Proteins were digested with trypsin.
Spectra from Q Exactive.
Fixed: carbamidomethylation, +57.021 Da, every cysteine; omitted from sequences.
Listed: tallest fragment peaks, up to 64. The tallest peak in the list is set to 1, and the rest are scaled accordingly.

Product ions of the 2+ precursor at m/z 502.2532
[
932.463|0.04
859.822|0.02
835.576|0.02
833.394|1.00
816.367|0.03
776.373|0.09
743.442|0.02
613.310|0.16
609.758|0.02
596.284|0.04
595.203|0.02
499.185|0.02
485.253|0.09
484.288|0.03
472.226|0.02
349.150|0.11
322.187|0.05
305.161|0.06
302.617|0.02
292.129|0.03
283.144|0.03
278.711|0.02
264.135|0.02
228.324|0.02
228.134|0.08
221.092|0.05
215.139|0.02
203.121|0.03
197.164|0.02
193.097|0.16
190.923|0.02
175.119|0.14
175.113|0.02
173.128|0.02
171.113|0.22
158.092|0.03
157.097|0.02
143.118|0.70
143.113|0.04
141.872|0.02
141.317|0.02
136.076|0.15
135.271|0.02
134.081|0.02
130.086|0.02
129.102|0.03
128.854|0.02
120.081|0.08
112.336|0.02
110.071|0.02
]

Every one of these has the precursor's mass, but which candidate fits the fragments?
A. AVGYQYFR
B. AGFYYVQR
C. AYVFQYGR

A, sequence AVGYQYFR.

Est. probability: 0.99
Matched peaks: 175.12 (y1) | 322.19 (y2) | 485.25 (y3) | 613.31 (y4) | 776.37 (y5) | 833.39 (y6) | 932.46 (y7) | 171.11 (b2) | 228.13 (b3) | 158.09 (y1-17) | 305.16 (y2-17) | 596.28 (y4-17) | 816.37 (y6-17) | 143.12 (a2) | 129.10 (int VG-28) | 157.10 (int VG) | 193.10 (int GY-28) | 221.09 (int GY) | 264.14 (int YQ-28) | 292.13 (int YQ) | 349.15 (int GYQ) | 120.08 (immonium F) | 136.08 (immonium Y)